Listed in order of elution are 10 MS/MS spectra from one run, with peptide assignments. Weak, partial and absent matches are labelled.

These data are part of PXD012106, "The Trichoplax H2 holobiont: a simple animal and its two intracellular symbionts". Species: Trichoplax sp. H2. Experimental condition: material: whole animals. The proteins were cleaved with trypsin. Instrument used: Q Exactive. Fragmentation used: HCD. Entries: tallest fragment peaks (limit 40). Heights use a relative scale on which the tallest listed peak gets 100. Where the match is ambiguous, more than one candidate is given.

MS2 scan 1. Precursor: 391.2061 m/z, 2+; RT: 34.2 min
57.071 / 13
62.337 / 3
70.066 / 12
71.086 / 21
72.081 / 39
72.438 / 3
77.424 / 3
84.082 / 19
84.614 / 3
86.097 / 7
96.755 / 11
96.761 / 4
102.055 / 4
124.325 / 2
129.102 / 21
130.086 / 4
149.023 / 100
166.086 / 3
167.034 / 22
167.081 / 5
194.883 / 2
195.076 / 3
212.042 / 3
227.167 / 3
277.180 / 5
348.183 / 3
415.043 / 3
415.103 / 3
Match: KSGSTSSK (60%)
Peak identities:
y1-H2O	129.102
y1-NH3	130.086
Imm-K-NH3	84.082

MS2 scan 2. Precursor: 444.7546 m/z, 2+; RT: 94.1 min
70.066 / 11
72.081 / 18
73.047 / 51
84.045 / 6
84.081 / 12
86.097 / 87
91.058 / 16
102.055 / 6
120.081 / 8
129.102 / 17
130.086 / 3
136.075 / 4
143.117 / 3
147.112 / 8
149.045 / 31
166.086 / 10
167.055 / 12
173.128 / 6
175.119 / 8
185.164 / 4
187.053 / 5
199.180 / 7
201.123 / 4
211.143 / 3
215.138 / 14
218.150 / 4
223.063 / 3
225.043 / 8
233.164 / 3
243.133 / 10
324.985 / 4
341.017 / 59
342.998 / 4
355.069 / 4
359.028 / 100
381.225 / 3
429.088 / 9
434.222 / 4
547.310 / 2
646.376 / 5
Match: LEVITDAK (85%)
Peak identities:
y1	147.112
y2	218.150
y4	434.222
y5	547.310
y6	646.376
b2	243.133
y1-H2O	129.102
y1-NH3	130.086
y2-NH3	201.123
a2	215.138
Imm-V	72.081
Imm-E-H2O	84.045
Imm-K-NH3	84.081
Imm-L/I	86.097
Imm-E	102.055

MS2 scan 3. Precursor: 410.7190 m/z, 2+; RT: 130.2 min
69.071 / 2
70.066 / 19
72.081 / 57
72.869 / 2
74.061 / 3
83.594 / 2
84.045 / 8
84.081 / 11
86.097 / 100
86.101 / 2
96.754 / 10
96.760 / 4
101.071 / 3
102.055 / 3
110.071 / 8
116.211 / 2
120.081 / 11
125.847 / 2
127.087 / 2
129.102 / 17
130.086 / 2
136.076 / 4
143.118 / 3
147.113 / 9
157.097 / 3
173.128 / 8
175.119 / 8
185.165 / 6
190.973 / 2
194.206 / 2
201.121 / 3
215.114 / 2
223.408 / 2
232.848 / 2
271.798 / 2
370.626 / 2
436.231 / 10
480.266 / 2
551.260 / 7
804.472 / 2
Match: no confident match

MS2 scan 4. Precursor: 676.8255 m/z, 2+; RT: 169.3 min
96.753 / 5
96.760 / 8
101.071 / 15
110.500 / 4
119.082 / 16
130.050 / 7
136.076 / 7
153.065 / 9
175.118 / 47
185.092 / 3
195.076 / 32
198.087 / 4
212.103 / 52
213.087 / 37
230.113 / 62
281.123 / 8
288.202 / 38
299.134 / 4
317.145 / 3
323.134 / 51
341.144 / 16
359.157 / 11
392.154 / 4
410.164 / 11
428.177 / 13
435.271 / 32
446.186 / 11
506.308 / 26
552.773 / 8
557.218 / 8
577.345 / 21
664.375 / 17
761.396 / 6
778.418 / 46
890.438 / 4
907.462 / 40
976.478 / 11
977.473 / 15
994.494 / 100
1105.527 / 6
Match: unassigned

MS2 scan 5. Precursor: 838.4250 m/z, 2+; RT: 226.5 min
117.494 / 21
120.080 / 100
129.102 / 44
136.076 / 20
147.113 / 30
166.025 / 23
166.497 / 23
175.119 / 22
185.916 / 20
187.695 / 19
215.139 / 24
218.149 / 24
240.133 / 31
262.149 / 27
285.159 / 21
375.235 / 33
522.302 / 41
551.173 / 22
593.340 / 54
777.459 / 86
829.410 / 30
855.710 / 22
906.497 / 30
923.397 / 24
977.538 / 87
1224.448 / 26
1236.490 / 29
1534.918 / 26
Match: unknown

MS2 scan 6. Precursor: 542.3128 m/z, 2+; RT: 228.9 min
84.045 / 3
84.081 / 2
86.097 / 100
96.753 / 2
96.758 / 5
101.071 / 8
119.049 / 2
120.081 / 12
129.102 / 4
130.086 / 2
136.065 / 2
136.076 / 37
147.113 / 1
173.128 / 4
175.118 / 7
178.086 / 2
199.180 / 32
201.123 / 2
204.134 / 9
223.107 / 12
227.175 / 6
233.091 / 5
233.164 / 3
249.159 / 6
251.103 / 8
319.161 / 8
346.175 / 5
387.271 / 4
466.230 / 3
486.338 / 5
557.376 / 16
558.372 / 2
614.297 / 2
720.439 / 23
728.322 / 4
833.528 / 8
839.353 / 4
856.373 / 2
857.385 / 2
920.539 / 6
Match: unknown

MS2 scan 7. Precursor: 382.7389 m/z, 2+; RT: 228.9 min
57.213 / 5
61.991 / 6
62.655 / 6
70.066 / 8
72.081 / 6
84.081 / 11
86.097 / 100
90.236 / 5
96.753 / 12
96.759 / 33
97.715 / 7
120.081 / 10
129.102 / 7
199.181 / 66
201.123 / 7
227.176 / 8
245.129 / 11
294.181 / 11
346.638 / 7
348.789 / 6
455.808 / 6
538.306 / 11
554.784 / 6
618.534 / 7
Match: unidentified

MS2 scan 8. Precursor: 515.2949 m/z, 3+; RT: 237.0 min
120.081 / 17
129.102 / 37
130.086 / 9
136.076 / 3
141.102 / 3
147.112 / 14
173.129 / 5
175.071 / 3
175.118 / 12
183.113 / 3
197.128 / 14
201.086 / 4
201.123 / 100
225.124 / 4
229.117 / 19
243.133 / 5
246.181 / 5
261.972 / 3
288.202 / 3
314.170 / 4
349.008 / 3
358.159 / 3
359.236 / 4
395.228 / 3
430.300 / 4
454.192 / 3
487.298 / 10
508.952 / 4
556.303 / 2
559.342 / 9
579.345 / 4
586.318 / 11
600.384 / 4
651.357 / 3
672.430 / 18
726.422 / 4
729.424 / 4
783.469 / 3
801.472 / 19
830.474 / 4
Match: no confident match

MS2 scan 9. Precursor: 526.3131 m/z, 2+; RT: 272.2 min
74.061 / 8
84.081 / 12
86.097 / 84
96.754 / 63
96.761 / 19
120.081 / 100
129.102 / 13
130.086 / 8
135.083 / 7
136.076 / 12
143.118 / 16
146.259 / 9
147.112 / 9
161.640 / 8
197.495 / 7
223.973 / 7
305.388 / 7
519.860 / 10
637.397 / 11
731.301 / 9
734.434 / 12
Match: unknown

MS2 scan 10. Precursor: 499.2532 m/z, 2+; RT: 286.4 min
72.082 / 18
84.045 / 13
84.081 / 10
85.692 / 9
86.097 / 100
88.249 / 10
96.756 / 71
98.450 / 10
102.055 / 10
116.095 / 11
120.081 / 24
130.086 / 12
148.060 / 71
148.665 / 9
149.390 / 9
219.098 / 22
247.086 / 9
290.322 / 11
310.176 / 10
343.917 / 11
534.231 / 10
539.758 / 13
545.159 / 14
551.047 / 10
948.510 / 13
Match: TMQDLVYK (30%)
Peak identities:
y2	310.176
y1-NH3	130.086
Imm-V	72.082
Imm-Q-NH3	84.045
Imm-K-NH3	84.081
Imm-L/I	86.097